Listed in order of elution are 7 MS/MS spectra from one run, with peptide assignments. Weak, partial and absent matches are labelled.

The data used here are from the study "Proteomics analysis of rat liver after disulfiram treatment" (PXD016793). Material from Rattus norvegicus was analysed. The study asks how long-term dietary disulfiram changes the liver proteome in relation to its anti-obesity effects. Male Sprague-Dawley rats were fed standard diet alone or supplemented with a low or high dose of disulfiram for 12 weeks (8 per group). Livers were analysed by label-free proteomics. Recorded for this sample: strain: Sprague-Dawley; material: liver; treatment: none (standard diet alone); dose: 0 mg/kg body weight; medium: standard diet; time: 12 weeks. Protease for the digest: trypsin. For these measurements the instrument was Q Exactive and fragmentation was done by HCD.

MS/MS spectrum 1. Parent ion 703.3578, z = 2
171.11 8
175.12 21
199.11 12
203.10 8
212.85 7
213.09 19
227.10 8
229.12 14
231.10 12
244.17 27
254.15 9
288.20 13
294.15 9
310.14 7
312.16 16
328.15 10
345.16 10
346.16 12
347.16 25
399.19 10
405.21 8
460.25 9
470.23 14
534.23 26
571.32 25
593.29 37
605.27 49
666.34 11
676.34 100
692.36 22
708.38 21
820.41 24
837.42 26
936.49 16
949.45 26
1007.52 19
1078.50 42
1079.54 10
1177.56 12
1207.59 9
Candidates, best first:
- TPEAAVEHPEAVR | 99%
Stretches of unproven order: T1-P2, P9-V12
Explained peaks: 171.11: a2 | 175.12: y1 | 199.11: b2 | 310.14: b3-H2O | 328.15: b3 | 399.19: b4 | 470.23: b5 | 571.32: y5 | 708.38: y6 | 837.42: y7 | 936.49: y8 | 1007.52: y9

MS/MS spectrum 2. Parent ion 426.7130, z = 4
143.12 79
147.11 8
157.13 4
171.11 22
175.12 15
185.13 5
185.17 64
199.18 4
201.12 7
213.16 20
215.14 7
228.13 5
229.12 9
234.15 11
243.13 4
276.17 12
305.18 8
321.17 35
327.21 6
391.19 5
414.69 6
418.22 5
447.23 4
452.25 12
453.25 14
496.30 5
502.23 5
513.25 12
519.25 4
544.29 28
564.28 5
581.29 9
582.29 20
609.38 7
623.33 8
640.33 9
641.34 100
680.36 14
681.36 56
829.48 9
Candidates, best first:
- NPVHN(deam)GHALLMQDTR | 55%
- N(deam)PVHNGHALLMQDTR | 20%
- another sequence or form | 25%
Explained peaks, assuming the first: 175.12: y1 | 276.17: y2 | 391.19: y3 | 414.69: b8++ | 502.23: y4-NH3 | 519.25: y4

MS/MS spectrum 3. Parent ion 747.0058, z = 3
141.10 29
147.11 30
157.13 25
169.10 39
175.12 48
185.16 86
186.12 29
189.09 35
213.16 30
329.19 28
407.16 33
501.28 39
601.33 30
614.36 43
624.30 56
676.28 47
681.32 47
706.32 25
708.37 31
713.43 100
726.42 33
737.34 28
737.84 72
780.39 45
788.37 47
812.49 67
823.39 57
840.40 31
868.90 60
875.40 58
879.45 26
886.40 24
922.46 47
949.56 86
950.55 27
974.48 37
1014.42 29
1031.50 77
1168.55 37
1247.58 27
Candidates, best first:
- VIPAFM(ox)C(cam)QAGDFTNHN(deam)GTGGK | 30%
- VIPAFM(ox)C(cam)QAGDFTN(deam)HNGTGGK | 5%
- another sequence or form | 65%
Explained peaks, assuming the first: 147.11: y1 | 185.16: a2 | 186.12: y2-H2O | 213.16: b2 | 886.40: y9

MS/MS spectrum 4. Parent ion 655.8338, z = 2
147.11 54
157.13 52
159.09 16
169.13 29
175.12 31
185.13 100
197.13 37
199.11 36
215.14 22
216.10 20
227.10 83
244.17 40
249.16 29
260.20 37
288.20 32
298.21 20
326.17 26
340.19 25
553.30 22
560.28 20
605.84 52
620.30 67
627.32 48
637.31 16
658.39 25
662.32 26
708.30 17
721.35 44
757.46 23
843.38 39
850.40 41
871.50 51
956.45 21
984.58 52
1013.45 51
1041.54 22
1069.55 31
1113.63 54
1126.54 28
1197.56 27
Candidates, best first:
- IALYETPTGW(diox)K | 85%
- another sequence or form | 15%
Stretches of unproven order: P7-W10
Explained peaks: 147.11: y1 | 157.13: a2 | 159.09: immonium W | 185.13: b2 | 298.21: b3 | 620.30: y5 | 721.35: y6 | 850.40: y7 | 1013.45: y8 | 1126.54: y9 | 1197.56: y10

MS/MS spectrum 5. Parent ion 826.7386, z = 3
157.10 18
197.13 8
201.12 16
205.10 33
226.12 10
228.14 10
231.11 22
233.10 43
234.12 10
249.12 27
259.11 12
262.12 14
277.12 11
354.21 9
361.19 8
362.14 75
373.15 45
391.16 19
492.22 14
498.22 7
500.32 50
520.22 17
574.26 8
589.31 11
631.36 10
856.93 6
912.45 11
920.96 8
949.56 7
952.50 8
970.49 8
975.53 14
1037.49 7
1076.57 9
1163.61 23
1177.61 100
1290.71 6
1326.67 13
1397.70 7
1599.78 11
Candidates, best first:
- EFNFVQLSDAYSTGSSLMPQKK selected as M+1 | 99%
Stretches of unproven order: E1-F2, S8-D9, G14-L17, P19-K22
Explained peaks: 201.12: int. LS | 226.12: int. PQ | 228.14: int. VQ | 234.12: int. FN-CO | 249.12: a2 | 259.11: b2-H2O | 262.12: int. FN | 277.12: b2 | 354.21: int. PQK | 361.19: int. NFV | 373.15: b3-H2O | 391.16: b3 | 500.32: y4 | 520.22: b4-H2O | 631.36: y5 | 856.93: y16++ | 912.45: y17-NH3++ | 920.96: y17++ | 970.49: y18++ | 975.53: y9 | 1076.57: y10 | 1163.61: y11 | 1326.67: y12 | 1397.70: y13 | 1599.78: y15

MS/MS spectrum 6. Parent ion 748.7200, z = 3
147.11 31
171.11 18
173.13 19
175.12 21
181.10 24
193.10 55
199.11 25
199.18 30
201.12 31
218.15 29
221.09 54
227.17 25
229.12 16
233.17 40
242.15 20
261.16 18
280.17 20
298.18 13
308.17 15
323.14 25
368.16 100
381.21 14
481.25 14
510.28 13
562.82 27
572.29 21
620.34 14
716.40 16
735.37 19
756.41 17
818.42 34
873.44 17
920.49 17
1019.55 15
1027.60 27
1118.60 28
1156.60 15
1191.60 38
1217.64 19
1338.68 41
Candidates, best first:
- GYFIQPTVFGDVK(cam)DGMTIAK | 90%
Stretches of unproven order: G1-Y2, P6-V8, G10-D11, G15-I18
Explained peaks: 147.11: y1 | 171.11: int. PT-CO | 181.10: int. PT-H2O | 193.10: a2 | 199.11: int. PT | 201.12: y2-NH3 | 218.15: y2 | 221.09: b2 | 233.17: int. FI-CO | 242.15: int. IQ | 261.16: int. FI | 280.17: int. PTV-H2O | 298.18: int. PTV | 368.16: b3 | 481.25: b4 | 510.28: y9++ | 620.34: y6 | 735.37: y7 | 818.42: y15++ | 873.44: y16-H2O++ | 920.49: y8 | 1019.55: y9 | 1191.60: y11 | 1338.68: y12

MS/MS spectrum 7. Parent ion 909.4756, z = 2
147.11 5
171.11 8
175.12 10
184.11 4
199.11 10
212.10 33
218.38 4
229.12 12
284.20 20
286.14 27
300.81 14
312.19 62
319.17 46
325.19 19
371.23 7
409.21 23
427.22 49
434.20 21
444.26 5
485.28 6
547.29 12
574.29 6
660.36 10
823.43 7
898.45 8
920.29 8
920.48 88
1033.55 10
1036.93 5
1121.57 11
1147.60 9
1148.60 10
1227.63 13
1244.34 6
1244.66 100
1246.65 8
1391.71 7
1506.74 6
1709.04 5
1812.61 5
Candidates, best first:
- (fo)-LGLDFPNLPYLIDGSR | 85%
- another sequence or form | 15%
Stretches of unproven order: L1-G2, N7-L8, G14-S15
Explained peaks: 171.11: a2 | 175.12: y1 | 184.11: int. PN-CO | 199.11: b2 | 212.10: int. PN | 229.12: int. LD | 284.20: a3 | 286.14: int. GLD | 312.19: b3 | 319.17: y3 | 325.19: int. PNL | 409.21: b4-H2O | 427.22: b4 | 434.20: y4 | 547.29: y5 | 574.29: b5 | 660.36: y6 | 823.43: y7 | 920.48: y8 | 1147.60: y10 | 1148.60: y10 isotope | 1227.63: y11-NH3 | 1244.66: y11 | 1391.71: y12